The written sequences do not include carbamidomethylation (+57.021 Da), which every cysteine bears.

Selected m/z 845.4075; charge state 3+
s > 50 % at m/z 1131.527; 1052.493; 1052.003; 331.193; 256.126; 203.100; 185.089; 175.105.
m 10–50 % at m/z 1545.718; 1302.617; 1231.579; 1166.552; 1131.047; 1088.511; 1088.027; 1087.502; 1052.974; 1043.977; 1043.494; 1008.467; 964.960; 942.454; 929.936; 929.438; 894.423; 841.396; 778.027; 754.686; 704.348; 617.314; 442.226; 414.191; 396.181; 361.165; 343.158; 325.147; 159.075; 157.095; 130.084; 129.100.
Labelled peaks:
331.193: y(3) +PSK
617.314: y(6) +ASQ
704.348: y(7) +S
841.396: y(8) +H
942.454: y(9) +T
1043.494: y(10) +T
1231.579: y(12) +ST
1302.617: y(13) +A
929.438: y(19)++
964.960: y(20)++ +A
1008.467: y(21)++ +S
1052.003: y(22)++ +S
1131.047: y(24)++ +SA
1166.552: y(25)++ +A
778.027: y(25)+++
203.100: b(2) +TT
361.165: b(4) +AS
129.100: y(1)-H2O
130.084: y(1)-NH3
157.095: y(3)-H2O++
442.226: y(4)-NH3
185.089: b(2)-H2O
256.126: b(3)-H2O
343.158: b(4)-H2O
414.191: b(5)-H2O
1087.502: b(13)-NH3
175.105: a(2)
159.075: int. AS
929.936: y(19)++ isotope
1088.511: b(13)-NH3 isotope
Best match: TTASASSAANKGGQASTTTHSASQPSK
Assignment confidence: 0.99
Formula: C100H168N34O43
Monoisotopic mass: 2533.2005 Da
Share of listed intensity explained: 78%
Bonds covered: 15 of 26
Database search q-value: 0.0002

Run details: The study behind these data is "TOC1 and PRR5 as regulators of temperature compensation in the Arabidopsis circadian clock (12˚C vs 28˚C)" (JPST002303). The sample was obtained from Arabidopsis thaliana. The protease used was trypsin. Mass spectrometer Orbitrap Exploris 480, fragmentation HCD.